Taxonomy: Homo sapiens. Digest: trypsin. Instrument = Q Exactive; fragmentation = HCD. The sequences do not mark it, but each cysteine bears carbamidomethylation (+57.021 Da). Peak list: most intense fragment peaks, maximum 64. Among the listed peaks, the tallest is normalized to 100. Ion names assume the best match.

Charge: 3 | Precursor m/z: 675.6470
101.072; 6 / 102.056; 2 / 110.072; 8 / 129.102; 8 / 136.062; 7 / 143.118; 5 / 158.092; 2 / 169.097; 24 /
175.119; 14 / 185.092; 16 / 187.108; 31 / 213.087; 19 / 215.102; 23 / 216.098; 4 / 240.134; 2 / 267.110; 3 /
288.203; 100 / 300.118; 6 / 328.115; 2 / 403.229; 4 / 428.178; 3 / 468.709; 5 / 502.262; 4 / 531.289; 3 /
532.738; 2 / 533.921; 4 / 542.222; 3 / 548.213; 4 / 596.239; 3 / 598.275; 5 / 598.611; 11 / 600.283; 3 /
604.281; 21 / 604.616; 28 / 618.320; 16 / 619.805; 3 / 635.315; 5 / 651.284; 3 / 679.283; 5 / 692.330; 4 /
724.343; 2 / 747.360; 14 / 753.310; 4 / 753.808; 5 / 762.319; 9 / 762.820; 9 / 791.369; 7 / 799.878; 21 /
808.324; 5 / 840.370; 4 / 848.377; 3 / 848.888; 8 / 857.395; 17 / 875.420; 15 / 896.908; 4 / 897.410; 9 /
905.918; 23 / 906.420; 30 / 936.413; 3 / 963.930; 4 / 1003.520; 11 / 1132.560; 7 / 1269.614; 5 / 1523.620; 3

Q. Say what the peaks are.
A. 101.072 = immonium Q, 102.056 = immonium E, 110.072 = immonium H, 158.092 = y1-NH3, 175.119 = y1, 185.092 = int. DP-CO, 187.108 = a2, 213.087 = int. DP, 215.102 = b2, 216.098 = int. SQ, 267.110 = int. HE, 288.203 = y2, 300.118 = int. PDS, 328.115 = int. DPD, 403.229 = y3, 428.178 = int. PDSQ, 502.262 = y8++, 531.289 = y4, 542.222 = int. PDSQN, 604.281 = y15+++, 604.616 = y15+++ isotope, 618.320 = y5, 635.315 = y10++, 679.283 = int. PDSQNH, 692.330 = y11++, 747.360 = y6, 791.369 = y13-NH3++, 799.878 = y13++, 857.395 = y14++, 875.420 = y7, 896.908 = y15-H2O++, 897.410 = y15-NH3++, 905.918 = y15++, 906.420 = y15++ isotope, 1003.520 = y8, 1132.560 = y9, 1269.614 = y10

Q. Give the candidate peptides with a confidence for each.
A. VDPDSQNHEKQESQDLR
Assignment confidence: 99%